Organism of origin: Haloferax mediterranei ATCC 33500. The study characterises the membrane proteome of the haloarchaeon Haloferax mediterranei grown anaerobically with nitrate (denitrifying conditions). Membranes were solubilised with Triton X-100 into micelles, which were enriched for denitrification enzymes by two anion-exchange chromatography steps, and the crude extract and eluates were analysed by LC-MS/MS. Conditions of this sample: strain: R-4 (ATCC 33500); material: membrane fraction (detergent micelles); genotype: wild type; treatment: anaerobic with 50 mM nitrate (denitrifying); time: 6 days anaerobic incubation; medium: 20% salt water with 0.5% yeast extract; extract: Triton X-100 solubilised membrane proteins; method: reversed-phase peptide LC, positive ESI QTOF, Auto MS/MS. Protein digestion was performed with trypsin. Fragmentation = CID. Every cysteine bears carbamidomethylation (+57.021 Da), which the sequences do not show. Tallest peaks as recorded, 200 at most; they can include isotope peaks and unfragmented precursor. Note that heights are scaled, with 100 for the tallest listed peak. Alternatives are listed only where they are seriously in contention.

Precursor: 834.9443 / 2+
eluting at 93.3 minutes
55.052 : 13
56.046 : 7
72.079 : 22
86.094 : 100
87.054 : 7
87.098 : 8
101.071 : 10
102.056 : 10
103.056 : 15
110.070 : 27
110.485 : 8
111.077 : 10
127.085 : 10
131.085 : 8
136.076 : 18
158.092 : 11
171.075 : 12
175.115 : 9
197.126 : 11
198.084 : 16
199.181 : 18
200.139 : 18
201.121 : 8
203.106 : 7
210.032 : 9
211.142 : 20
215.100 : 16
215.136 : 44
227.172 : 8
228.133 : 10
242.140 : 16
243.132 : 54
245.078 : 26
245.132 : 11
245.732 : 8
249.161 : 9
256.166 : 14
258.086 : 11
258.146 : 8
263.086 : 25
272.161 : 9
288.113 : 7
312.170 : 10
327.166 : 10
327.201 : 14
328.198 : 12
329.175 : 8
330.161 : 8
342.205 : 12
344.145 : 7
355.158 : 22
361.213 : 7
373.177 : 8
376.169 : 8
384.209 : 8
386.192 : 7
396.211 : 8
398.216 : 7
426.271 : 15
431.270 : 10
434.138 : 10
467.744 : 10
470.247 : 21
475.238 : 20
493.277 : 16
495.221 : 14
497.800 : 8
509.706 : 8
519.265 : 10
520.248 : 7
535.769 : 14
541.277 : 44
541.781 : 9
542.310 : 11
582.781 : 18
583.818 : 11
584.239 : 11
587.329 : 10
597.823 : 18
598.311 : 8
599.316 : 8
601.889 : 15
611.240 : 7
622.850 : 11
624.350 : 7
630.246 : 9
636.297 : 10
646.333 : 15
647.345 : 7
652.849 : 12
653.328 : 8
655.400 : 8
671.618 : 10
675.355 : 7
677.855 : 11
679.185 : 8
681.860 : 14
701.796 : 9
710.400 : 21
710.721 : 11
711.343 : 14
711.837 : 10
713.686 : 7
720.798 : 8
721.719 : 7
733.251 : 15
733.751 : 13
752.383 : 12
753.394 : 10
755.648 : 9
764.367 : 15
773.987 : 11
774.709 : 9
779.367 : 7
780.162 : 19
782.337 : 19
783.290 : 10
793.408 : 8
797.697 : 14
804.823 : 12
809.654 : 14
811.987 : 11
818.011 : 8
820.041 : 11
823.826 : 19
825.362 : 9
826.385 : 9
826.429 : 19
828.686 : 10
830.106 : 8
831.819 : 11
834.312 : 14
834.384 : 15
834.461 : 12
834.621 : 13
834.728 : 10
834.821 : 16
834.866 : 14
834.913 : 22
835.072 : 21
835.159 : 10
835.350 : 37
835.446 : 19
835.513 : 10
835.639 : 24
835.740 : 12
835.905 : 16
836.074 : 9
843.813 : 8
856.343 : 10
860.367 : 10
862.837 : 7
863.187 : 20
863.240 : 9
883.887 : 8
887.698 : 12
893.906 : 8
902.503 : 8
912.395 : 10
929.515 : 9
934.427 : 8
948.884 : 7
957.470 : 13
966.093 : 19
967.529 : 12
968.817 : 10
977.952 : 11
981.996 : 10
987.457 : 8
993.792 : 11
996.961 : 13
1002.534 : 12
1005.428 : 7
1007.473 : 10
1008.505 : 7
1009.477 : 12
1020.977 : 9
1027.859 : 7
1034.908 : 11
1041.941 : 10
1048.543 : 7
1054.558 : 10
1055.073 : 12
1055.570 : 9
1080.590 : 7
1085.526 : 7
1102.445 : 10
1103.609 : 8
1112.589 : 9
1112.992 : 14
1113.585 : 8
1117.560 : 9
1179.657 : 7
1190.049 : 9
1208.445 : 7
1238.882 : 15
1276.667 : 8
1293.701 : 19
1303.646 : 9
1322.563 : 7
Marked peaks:
- y2, 263.086
- y3, 376.169
- y4, 475.238
- b2, 228.133
- b3, 327.201
- b6, 653.328
- b7, 752.383
- b12, 1293.701
- y2-18, 245.078
- b6-17, 636.297
- b12-17, 1276.667
- a2, 200.139
- immonium V, 72.079
- immonium L/I, 86.094
- immonium N, 87.054
- immonium Q, 101.071
- immonium E, 102.056
- immonium L/I M+1, 87.098
- b7 M+1, 753.394
Matches:
1) VQVPNDVSIEIVLED, probability 90%
Modified residues: none; Formula: C73H121N17O27; Monoisotopic mass: 1667.8618 Da; Intensity explained: 14%; Backbone bonds with an ion: 7 of 14; Protein match: Small ribosomal subunit protein uS10 (rps10P, I3R1H4); Protein positions: 88-102; Species: Haloferax mediterranei; Stretches of unproven order: V1-Q2, P4-D6, S8-I11, E14-D15